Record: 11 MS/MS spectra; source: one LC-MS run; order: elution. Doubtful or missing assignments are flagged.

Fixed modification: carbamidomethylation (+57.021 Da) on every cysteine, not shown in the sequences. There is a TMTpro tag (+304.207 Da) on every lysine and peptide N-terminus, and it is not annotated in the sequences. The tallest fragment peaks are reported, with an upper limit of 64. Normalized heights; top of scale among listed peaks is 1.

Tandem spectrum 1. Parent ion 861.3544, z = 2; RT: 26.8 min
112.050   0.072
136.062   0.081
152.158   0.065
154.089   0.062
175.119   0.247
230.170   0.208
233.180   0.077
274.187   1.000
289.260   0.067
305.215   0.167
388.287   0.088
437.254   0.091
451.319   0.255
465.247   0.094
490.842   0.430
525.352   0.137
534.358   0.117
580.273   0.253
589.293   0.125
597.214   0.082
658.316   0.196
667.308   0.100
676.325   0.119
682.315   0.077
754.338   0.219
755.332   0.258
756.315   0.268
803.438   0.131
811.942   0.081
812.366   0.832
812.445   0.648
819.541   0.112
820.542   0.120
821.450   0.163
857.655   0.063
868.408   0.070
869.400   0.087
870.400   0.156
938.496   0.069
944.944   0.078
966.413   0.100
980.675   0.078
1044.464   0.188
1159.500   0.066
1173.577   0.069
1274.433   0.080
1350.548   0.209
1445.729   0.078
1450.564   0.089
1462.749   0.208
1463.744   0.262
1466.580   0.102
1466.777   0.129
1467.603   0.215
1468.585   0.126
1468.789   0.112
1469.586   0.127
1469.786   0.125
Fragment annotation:
y1 +R	175.12
y2 +V	274.19
y5 +AED	589.29
b1 +C	465.25
b2 +D	580.27
b3 +S	667.31
b4 +S	754.34
b6 +PD	966.41
y6-H3PO4	658.32
y8-H3PO4	870.40
y10-H3PO4	1044.46
y11-H3PO4	1159.50
b10-H3PO4	1350.55
a1	437.25
prec-H3PO4++	812.37
tag ion	305.22
Best hit: CDSSPDS(ph)AEDVR
Match confidence: very high, 99%
Bonds covered: 8 of 11
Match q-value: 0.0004
Measured neutral mass: 1720.694 Da

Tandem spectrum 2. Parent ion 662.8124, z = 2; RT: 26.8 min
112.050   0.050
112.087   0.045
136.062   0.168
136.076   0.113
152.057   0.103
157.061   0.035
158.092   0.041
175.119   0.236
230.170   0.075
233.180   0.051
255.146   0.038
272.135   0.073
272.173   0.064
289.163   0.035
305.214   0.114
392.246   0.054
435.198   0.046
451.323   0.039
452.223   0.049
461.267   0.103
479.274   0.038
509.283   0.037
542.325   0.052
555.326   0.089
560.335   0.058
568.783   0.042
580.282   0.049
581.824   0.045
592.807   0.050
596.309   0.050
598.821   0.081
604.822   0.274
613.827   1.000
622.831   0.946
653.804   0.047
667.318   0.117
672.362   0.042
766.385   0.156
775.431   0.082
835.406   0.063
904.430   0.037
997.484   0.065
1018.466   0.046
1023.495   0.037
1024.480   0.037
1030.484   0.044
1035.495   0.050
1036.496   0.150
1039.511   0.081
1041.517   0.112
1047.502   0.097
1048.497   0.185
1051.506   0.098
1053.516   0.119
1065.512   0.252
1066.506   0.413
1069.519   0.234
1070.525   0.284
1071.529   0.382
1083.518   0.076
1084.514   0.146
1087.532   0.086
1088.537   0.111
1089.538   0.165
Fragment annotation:
y1 +R	175.12
y2 +N	289.16
y3 +Y	452.22
y4 +Q	580.28
y5 +S	667.32
y6 +V	766.39
b1 +S	392.25
y1-NH3	158.09
y2-NH3	272.14
y3-NH3	435.20
y7-H3PO4	835.41
b2-H3PO4	461.27
b3-H3PO4	560.34
b5-H3PO4	775.43
b6-H2O	1018.47
prec-H3PO4++	613.83
prec-H2O++	653.80
immonium R-NH3	112.09
immonium Y	136.08
tag ion	305.21
Best hit: SS(ph)VSQYNR
Match confidence: very high, 98%
Bonds covered: 7 of 7
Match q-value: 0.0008
Measured neutral mass: 1323.610 Da

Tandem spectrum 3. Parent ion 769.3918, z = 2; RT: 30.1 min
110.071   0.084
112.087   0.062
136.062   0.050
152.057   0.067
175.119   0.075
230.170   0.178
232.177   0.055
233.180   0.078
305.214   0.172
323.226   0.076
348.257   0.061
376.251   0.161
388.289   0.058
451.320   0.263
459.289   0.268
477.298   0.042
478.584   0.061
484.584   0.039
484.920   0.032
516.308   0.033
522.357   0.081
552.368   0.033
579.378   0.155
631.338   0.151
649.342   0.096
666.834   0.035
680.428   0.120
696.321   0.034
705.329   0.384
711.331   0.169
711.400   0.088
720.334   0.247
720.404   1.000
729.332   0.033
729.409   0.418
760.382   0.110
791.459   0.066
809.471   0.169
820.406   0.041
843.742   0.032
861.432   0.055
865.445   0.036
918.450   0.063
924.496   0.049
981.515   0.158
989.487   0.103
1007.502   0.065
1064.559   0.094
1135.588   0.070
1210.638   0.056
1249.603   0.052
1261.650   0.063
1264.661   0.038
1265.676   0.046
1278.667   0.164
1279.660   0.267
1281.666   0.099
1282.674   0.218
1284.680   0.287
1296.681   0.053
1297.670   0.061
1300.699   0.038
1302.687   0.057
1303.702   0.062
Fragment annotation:
y1 +K	451.32
y2 +A	522.36
y3 +G	579.38
y4 +T	680.43
y5 +E	809.47
y6 +D	924.50
y7 +G	981.52
b1 +A	376.25
y5-H2O	791.46
y8-H3PO4	1064.56
b2-H3PO4	459.29
b3-H3PO4	516.31
b4-H3PO4	631.34
b6-H3PO4	861.43
b7-H3PO4	918.45
b8-H3PO4	989.49
a1	348.26
prec-H3PO4++	720.40
prec-H2O++	760.38
tag ion	305.21
Best hit: AT(ph)GDETGAK
Match confidence: very high, 99%
Bonds covered: 8 of 8
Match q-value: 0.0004
Measured neutral mass: 1536.769 Da

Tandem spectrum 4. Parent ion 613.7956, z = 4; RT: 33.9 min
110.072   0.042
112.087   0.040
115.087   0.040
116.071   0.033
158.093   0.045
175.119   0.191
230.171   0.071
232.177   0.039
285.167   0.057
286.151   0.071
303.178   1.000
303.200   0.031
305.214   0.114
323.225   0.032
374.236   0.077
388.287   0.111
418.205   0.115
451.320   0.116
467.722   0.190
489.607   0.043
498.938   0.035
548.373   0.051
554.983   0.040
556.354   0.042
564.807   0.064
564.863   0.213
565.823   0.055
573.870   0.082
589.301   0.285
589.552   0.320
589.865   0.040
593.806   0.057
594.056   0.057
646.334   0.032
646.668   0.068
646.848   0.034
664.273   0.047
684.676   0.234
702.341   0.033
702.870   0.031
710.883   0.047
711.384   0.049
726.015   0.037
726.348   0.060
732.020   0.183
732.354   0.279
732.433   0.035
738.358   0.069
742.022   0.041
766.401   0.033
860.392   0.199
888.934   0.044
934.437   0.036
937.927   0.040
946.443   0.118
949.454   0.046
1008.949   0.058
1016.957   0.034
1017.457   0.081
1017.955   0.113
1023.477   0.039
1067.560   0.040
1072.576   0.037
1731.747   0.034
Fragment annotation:
y1 +R	175.12
y2 +Q	303.18
y3 +D	418.21
y5 +MD	664.27
y7 +PV	860.39
y8++ +K	646.85
y9++ +Q	710.88
y1-NH3	158.09
y2-H2O	285.17
y2-NH3	286.15
b5-H3PO4	934.44
b5-H3PO4++	467.72
prec-H3PO4++++	589.30
immonium R-NH3	112.09
tag ion	305.21
prec-H3PO4++++ isotope	589.55
y9++ isotope	711.38
Best hit: S(ph)CREDQKPVMDDQR
Match confidence: very high, 99%
Bonds covered: 7 of 13
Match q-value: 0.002
Measured neutral mass: 2451.153 Da

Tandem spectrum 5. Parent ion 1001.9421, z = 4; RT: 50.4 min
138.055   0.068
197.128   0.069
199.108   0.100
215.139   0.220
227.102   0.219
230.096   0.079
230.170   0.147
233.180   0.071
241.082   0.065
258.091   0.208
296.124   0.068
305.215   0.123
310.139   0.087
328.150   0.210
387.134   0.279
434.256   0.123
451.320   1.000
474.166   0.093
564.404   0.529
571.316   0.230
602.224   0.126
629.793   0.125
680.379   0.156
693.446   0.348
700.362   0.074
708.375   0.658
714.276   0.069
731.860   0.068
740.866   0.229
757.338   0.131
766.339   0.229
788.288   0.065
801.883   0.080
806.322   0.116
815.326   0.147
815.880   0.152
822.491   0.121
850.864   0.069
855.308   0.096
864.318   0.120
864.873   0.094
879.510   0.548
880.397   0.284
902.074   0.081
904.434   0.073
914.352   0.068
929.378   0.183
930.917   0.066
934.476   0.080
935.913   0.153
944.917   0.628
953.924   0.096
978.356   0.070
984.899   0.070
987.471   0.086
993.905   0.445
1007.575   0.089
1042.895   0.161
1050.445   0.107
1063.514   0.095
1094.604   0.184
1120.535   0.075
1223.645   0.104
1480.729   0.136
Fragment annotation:
y1 +K	451.32
y2 +L	564.40
y3 +E	693.45
y4 +E	822.49
y5 +G	879.51
y6 +Q	1007.58
y7 +S	1094.60
y8 +E	1223.65
y10 +PC	1480.73
y10++	740.87
y13++ +PET	904.43
b1 +E	434.26
b2 +H	571.32
b3 +H	708.38
b5 +PE	934.48
b6 +E	1063.51
b7 +G	1120.54
b12++	864.32
b15++ +VEE	1042.90
y10-H2O++	731.86
b12-H3PO4++	815.33
b12-H2O++	855.31
b14-H3PO4++	929.38
b15-H3PO4++	993.91
b16-H3PO4++	1050.45
a3	680.38
TP internal	199.11
PE internal	227.10
PC-CO internal	230.10
PC internal	258.09
PET-H2O internal	310.14
PET internal	328.15
PCE internal	387.13
PCES internal	474.17
PCESQ internal	602.22
PETPCE internal	714.28
tag ion	305.22
Best hit: EHHPEEGS(ph)S(ph)GSEVEEIPETPCESQGEELK
Match confidence: low, 45%
Lower-ranked matches: EHHPEEGSS(ph)GS(ph)EVEEIPETPCESQGEELK [very low, 25%]; EHHPEEGS(ph)SGS(ph)EVEEIPETPCESQGEELK [very low, 25%]
The peaks do not settle the modification site.
Measured neutral mass: 4003.739 Da

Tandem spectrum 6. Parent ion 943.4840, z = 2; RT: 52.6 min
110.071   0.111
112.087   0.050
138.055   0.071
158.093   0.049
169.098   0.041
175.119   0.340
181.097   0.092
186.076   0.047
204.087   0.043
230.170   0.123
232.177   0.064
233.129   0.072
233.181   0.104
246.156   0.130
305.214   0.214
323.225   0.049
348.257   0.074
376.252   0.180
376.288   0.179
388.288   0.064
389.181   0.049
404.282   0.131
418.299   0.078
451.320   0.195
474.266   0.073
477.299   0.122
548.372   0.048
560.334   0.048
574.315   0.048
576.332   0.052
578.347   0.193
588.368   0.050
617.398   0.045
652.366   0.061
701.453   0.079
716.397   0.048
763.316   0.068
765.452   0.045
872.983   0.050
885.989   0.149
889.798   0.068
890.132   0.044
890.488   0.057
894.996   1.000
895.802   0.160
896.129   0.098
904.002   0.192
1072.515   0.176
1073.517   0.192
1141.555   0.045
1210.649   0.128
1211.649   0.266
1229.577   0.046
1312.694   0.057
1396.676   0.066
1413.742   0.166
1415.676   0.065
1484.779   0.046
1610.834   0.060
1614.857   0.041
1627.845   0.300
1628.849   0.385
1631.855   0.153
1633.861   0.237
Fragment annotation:
y1 +R	175.12
y2 +A	246.16
y4 +VE	474.27
y6 +IE	716.40
b1 +A	376.25
b2 +T	477.30
b3 +T	578.35
b6 +PSQ	890.49
y1-NH3	158.09
y11-H3PO4	1210.65
b3-H2O	560.33
a1	348.26
immonium R-NH3	112.09
tag ion	305.21
Best hit: ATTPSQLS(ph)IEVEAR
Match confidence: high, 90%
Lower-ranked matches: ATTPS(ph)QLSIEVEAR [very low, 10%]
The peaks do not settle the modification site.
Bonds covered: 8 of 13
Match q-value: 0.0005
Measured neutral mass: 1884.953 Da

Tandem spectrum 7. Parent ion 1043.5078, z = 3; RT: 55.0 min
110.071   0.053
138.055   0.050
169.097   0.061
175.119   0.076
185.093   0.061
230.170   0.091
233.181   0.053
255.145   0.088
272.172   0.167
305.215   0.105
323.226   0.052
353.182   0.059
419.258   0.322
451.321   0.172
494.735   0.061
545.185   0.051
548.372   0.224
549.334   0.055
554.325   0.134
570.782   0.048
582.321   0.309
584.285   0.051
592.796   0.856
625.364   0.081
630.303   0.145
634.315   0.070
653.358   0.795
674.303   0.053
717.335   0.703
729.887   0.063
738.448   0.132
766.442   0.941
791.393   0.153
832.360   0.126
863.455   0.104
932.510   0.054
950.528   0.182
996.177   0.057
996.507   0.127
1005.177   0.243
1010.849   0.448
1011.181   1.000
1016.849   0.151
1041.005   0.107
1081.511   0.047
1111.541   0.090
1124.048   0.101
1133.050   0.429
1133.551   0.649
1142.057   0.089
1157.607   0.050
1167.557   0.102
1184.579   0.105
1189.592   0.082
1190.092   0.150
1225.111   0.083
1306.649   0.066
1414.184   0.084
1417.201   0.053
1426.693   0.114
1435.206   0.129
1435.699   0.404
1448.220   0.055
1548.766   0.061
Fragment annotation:
y1 +R	175.12
y2 +P	272.17
y5 +PCT	630.30
y6 +S	717.34
y7 +D	832.36
y8++ +R	494.74
y10 +PV	1184.58
y10++	592.80
b1 +N	419.26
b2 +Y	582.32
b3 +A	653.36
b4 +L	766.44
b6 +PS	950.53
y2-NH3	255.15
y10-NH3	1167.56
y10-NH3++	584.29
y11-H3PO4++	634.32
y11-H2O++	674.30
y15-H3PO4++	791.39
y20-H3PO4++	1041.01
y22-H3PO4++	1133.05
y23-H3PO4++	1189.59
y24-H3PO4++	1225.11
y25-H3PO4++	1306.65
b6-H2O	932.51
b20-H3PO4++	1157.61
a2	554.33
a3	625.36
a4	738.45
prec-H3PO4+++	1010.85
PA internal	169.10
PS internal	185.09
PSPA internal	353.18
tag ion	305.22
prec-H3PO4+++ isotope	1011.18
y22-H3PO4++ isotope	1133.55
y23-H3PO4++ isotope	1190.09
Best hit: NYALPSPATTEGGSLT(ph)PVRDSPCTPR
Match confidence: high, 90%
Lower-ranked matches: NYALPSPATTEGGS(ph)LTPVRDSPCTPR [very low, 5%]
The peaks do not settle the modification site.
Bonds covered: 12 of 25
Measured neutral mass: 3127.502 Da

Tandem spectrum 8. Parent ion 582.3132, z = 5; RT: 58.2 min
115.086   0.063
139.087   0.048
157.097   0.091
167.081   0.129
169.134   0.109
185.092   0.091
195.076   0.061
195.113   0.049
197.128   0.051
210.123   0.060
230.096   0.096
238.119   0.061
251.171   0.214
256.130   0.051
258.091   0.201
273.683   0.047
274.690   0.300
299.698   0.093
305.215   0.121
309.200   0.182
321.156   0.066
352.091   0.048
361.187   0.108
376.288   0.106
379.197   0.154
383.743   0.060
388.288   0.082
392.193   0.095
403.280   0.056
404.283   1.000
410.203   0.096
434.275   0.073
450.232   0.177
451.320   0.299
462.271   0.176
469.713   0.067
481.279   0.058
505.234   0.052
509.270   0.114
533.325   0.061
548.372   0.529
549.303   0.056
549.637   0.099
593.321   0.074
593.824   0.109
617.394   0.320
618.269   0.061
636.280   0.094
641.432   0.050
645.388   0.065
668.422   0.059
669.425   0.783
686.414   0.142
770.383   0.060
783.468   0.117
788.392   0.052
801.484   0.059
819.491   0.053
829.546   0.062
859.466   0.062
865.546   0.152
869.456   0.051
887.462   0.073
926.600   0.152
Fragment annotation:
y1 +K	451.32
y2 +P	548.37
y2++	274.69
y5++ +PSS(ph)	450.23
b1 +V	404.28
b4 +PPA	669.43
b6 +PV	865.55
y3-H3PO4	617.39
y3-H3PO4++	309.20
y5-H3PO4	801.48
a1	376.29
a4	641.43
PS-CO internal	157.10
PS-H2O internal	167.08
PV-CO internal	169.13
PS internal	185.09
PP internal	195.11
PV internal	197.13
PC-CO internal	230.10
PSA-H2O internal	238.12
PSA internal	256.13
PC internal	258.09
PSS(ph) internal	352.09
PPPS internal	379.20
PGPSA internal	410.20
PPAPV internal	462.27
PGPSAV internal	509.27
PCPPPS internal	636.28
tag ion	305.22
Best hit: VPPAPVPCPPPSPGPSAVPSS(ph)PK
Match confidence: high, 90%
Bonds covered: 6 of 22
Measured neutral mass: 2906.530 Da

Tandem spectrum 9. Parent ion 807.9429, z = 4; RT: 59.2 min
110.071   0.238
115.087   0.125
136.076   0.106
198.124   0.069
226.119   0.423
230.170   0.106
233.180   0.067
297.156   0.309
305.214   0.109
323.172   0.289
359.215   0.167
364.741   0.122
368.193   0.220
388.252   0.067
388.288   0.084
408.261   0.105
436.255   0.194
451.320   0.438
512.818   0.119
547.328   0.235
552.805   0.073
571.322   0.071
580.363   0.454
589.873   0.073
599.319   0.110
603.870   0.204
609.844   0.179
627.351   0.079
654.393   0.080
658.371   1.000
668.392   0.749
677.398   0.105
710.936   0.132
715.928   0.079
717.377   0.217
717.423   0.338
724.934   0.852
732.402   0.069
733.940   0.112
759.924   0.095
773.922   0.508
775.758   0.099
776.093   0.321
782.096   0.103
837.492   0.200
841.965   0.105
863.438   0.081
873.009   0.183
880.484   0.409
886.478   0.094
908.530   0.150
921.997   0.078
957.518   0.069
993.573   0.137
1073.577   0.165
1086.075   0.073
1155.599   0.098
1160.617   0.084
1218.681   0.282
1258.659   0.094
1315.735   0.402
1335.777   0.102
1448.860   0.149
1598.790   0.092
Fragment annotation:
y1 +K	451.32
y2 +E	580.36
y3 +H	717.42
y3++	359.22
y4 +Y	880.48
y5 +I	993.57
y7 +PQ	1218.68
y7++	609.84
y8 +P	1315.74
y8++	658.37
y12++	841.97
b4++	512.82
b7++ +S(ph)LE	717.38
b8++ +L	773.92
b10++ +PQ	886.48
b11++ +A	922.00
b12++ +A	957.52
y6-NH3++	552.81
b5-H3PO4++	547.33
b6-H3PO4++	603.87
b7-H3PO4	1335.78
b7-H3PO4++	668.39
b8-H3PO4	1448.86
b8-H3PO4++	724.93
b10-H3PO4++	837.49
b11-H3PO4++	873.01
b12-H3PO4++	908.53
PQ-CO internal	198.12
PQ internal	226.12
PQA internal	297.16
PPQ internal	323.17
PQAA internal	368.19
PPQI internal	436.26
PPQIY internal	599.32
immonium H	110.07
immonium Y	136.08
tag ion	305.21
Best hit: AKSES(ph)LELPQAAPPQIYHEK
Match confidence: moderate, 80%
Lower-ranked matches: AKS(ph)ESLELPQAAPPQIYHEK [very low, 15%]
The peaks do not settle the modification site.
Measured neutral mass: 3227.742 Da

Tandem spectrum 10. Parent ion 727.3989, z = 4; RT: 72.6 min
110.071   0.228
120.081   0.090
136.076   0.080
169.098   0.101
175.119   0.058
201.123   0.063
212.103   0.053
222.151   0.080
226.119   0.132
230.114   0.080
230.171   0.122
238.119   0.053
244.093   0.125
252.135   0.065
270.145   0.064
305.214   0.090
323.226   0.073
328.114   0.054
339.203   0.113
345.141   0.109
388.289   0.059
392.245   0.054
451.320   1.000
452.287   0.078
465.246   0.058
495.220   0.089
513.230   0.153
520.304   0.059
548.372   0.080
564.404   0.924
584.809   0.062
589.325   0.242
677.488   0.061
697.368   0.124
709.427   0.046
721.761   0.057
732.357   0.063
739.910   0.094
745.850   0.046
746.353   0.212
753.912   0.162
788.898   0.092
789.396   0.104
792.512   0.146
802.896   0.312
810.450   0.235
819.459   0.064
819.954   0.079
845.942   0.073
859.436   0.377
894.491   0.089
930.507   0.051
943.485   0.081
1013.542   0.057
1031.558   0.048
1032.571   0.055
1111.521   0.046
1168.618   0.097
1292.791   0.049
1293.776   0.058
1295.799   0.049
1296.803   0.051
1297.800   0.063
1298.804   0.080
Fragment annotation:
y1 +K	451.32
y2 +L	564.40
y3 +I	677.49
y4 +D	792.51
b1 +S	392.25
b2 +Q	520.30
b10++	746.35
b11++ +I	802.90
b12++ +L	859.44
b14++ +PA	943.49
b3-H3PO4	589.33
b6-H3PO4	930.51
b7-H3PO4	1031.56
b7-H2O	1111.52
b8-H3PO4	1168.62
b8-H3PO4++	584.81
b10-H3PO4++	697.37
b11-H3PO4++	753.91
b12-H3PO4++	810.45
b14-H3PO4++	894.49
PA internal	169.10
TQ-H2O internal	212.10
PQ internal	226.12
TQ internal	230.11
QD internal	244.09
PAT-H2O internal	252.14
PAT internal	270.15
PQI internal	339.20
TQD internal	345.14
PQIL internal	452.29
PATQD internal	513.23
immonium H	110.07
tag ion	305.21
b7-H3PO4 isotope	1032.57
Best hit: SQS(ph)PLMTHPQILPATQDILK
Match confidence: very high, 99%
Bonds covered: 10 of 19
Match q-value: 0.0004
Measured neutral mass: 2905.566 Da

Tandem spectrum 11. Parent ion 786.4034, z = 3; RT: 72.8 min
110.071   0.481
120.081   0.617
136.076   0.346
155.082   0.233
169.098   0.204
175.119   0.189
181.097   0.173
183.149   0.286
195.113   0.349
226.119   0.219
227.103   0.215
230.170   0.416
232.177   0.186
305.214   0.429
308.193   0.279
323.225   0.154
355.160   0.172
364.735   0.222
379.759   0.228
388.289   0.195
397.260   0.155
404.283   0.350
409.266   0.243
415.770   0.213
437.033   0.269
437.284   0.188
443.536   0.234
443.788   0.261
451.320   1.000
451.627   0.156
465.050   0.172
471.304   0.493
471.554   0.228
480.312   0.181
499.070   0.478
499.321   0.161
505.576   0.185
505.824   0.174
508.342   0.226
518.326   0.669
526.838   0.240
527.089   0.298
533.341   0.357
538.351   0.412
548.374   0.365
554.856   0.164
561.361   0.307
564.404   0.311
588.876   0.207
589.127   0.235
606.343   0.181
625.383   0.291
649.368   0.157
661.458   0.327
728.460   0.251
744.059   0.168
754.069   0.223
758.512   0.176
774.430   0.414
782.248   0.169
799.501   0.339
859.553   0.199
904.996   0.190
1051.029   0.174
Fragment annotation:
y1 +K	451.32
y2 +I	564.40
y3 +P	661.46
y4 +P	758.51
y4++	379.76
y5 +T	859.55
b3 +CAL	649.37
immonium F	120.08
tag ion	305.21
Best hit: CALS(ph)S(ph)PSLAFTPPIK
Match confidence: low, 60%
Lower-ranked matches: CALSS(ph)PS(ph)LAFTPPIK [very low, 15%]; CALS(ph)SPS(ph)LAFTPPIK [very low, 5%]
The peaks do not settle the modification site.
Measured neutral mass: 2356.188 Da

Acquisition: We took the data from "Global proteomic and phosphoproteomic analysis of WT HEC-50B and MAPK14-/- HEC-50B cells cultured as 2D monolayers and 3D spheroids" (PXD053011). The biological source of the sample is Homo sapiens. Sample conditions: strain: HEC-50B; material: cells; time: 12 days culture; extract: phosphopeptides (Fe-NTA enrichment); mixed conditions: wild type and MAPK14 knockout, 2D monolayer and 3D spheroid; fraction: 1. The sample was digested using trypsin. Recorded with HCD fragmentation (instrument: Orbitrap Exploris 480).